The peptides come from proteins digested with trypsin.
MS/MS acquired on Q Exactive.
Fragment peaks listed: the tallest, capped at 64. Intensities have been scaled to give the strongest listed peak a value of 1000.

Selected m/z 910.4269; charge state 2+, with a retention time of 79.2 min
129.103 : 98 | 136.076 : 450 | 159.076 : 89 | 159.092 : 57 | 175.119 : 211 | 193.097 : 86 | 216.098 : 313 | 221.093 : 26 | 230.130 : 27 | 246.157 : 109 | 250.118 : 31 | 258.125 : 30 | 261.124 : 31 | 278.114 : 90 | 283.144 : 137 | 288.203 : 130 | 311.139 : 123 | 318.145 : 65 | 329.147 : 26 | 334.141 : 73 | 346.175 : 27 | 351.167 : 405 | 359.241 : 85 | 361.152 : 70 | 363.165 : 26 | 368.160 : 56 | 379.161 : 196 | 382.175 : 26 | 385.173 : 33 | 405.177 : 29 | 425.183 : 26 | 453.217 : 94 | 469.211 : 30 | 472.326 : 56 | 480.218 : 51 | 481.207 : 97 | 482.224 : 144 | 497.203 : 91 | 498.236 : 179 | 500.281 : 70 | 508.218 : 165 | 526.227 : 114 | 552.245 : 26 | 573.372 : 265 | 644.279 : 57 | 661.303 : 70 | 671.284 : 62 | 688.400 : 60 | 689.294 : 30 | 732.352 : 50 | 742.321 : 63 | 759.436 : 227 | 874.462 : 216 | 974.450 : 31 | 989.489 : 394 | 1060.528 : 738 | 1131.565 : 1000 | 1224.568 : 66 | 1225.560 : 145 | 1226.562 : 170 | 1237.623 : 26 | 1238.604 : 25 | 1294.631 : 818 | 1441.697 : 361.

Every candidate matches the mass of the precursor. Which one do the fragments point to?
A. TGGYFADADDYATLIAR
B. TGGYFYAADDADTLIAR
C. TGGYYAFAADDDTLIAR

TGGYFYAADDADTLIAR, labeled B.

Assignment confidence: 0.99
Annotation: 175.119 -> y1, 246.157 -> y2, 359.241 -> y3, 472.326 -> y4, 573.372 -> y5, 688.400 -> y6, 759.436 -> y7, 874.462 -> y8, 989.489 -> y9, 1060.528 -> y10, 1131.565 -> y11, 1294.631 -> y12, 1441.697 -> y13, 159.076 -> b2, 216.098 -> b3, 379.161 -> b4, 526.227 -> b5, 689.294 -> b6, 361.152 -> b4-H2O, 508.218 -> b5-H2O, 671.284 -> b6-H2O, 742.321 -> b7-H2O, 351.167 -> a4, 498.236 -> a5, 661.303 -> a6, 193.097 -> internal-GY-CO, 221.093 -> internal-GY, 278.114 -> internal-GGY, 283.144 -> internal-YF-CO, 311.139 -> internal-YF, 368.160 -> internal-GYF, 382.175 -> internal-FYA, 425.183 -> internal-GGYF, 453.217 -> internal-FYAA, 136.076 -> Y immonium